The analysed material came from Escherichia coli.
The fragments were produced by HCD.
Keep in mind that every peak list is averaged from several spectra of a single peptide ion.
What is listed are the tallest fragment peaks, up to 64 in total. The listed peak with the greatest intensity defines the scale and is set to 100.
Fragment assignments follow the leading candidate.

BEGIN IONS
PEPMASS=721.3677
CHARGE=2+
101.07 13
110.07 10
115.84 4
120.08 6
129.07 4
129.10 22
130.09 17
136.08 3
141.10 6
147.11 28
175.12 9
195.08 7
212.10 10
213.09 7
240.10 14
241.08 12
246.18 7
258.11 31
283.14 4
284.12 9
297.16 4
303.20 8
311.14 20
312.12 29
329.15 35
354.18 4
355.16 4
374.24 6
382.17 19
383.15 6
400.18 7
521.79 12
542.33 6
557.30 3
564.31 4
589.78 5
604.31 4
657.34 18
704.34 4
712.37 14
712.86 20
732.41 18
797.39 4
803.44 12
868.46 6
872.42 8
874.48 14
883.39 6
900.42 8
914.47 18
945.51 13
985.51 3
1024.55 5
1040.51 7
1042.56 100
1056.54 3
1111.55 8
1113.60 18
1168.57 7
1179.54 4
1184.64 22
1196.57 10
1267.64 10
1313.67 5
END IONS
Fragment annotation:
147.11,y1
246.18,y2
303.20,y3
374.24,y4
732.41,y8
803.44,y9
874.48,y10
945.51,y11
1042.56,y12
521.79,y12^2+
1113.60,y13
557.30,y13^2+
1184.64,y14
1313.67,y15
657.34,y15^2+
258.11,b2
329.15,b3
400.18,b4
797.39,b9
1196.57,b14
129.10,y1-H2O
130.09,y1-NH3
1024.55,y12-H2O
240.10,b2-H2O
241.08,b2-NH3
311.14,b3-H2O
312.12,b3-NH3
382.17,b4-H2O
383.15,b4-NH3
1179.54,b14-NH3
101.07,a1
1168.57,a14
712.37,parent-H2O^2+
712.86,parent-NH3^2+
129.07,AG internal
Interpretation: QEAAPAAASAP(diox)AAGVK
Confidence in the match: 99%
Theoretical neutral mass: 1440.7209 Da